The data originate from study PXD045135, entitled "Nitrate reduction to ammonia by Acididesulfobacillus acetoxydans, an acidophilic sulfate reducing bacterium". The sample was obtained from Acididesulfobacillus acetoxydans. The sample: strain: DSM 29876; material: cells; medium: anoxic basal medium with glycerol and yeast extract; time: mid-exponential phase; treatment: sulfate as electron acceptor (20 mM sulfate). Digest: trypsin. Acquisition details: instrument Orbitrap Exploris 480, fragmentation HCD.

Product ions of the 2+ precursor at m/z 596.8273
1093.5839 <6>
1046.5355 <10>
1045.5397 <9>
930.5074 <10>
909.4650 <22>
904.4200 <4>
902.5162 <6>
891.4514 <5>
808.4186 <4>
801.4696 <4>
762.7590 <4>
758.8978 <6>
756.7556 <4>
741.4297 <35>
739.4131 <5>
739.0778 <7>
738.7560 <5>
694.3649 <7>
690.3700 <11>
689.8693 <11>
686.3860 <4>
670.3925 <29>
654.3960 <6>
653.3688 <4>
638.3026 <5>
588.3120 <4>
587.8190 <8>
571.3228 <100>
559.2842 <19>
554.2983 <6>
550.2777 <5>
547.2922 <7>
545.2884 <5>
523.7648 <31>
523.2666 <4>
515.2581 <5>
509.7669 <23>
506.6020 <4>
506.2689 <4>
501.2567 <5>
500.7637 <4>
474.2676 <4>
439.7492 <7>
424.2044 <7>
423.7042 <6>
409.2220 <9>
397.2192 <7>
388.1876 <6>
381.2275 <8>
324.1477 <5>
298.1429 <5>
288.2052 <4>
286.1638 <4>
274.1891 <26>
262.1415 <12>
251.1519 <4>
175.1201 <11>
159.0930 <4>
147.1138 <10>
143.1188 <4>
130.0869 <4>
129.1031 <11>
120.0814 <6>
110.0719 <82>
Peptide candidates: {"VSAGHAVPAEVR": 0.99}
PTMs: none | Formula: C51H85N17O16 | Calculated monoisotopic mass: 1191.6360 Da | Error: +3.4 ppm | Matched intensity: 49% | Protein match: Glutamine--tRNA ligase (glnS, A0A8S0VX68) | Location: 471-482 | Termini: one end was not made by the enzyme
Assignments: 571.3228: y_5, 110.0719: imm. H, 741.4297: y_7, 670.3925: y_6, 274.1891: y_2, 175.1201: y_1, 587.8190: parent-18^2+, 547.2922: y_11^2+, 439.7492: y_8^2+, 1093.5839: y_11, 554.2983: y_5-17, 298.1429: PAE internal, 500.7637: b_11-18^2+, 474.2676: y_4, 523.2666: b_6, 588.3120: parent-17^2+, 653.3688: y_6-17